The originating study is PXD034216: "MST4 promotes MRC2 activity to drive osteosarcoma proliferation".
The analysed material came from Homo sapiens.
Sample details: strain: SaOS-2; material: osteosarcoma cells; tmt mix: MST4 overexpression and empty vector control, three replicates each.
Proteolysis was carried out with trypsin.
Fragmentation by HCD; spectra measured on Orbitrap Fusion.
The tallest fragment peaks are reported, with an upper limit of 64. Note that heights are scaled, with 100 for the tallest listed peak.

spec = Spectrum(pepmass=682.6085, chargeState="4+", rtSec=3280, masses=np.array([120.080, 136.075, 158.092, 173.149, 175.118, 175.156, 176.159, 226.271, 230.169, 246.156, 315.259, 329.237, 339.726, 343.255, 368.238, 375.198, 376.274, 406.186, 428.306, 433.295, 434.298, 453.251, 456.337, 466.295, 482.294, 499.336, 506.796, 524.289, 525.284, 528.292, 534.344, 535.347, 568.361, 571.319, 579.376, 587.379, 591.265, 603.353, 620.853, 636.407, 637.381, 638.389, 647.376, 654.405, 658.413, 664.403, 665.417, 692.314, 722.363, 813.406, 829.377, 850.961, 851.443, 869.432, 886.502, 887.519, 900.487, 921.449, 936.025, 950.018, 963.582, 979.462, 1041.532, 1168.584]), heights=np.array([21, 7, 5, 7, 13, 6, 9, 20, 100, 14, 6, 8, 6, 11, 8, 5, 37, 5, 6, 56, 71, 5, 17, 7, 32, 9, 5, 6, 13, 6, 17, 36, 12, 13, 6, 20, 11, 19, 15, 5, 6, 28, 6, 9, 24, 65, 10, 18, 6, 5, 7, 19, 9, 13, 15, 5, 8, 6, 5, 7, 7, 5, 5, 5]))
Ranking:
  [+229.1629]-ILMAIDSELVDRDVVHTSEEAR (confidence 99%)
Modified residues: a TMT 6/10/11-plex tag on the N-terminus
Molecular formula: C113[13C]4H196N31[15N]O40S
Precursor mass error: -2.3 ppm
Share of listed intensity explained: 33%
Source protein: Exportin-T (XPOT, O43592)
Position in protein: 145-166
Organism: Homo sapiens
Residues the ladder does not order: I5-D6, S7-E8, L9-D13, S18-E19
Identified fragments:
m/z 230.169: intact tag
m/z 658.413: b4
m/z 587.379: b3
m/z 850.961: b13(2+)
m/z 692.314: y6
m/z 456.337: b2
m/z 246.156: y2
m/z 175.118: y1
m/z 869.432: y15-NH3(2+)
m/z 591.265: y5
m/z 343.255: b1
m/z 900.487: b14(2+)
m/z 950.018: b15(2+)
m/z 829.377: y7
m/z 921.449: y16(2+)
m/z 315.259: a1
m/z 406.186: y7-H2O(2+)
m/z 158.092: y1-NH3
m/z 375.198: y3
m/z 1168.584: b19-NH3(2+)
m/z 813.406: y14(2+)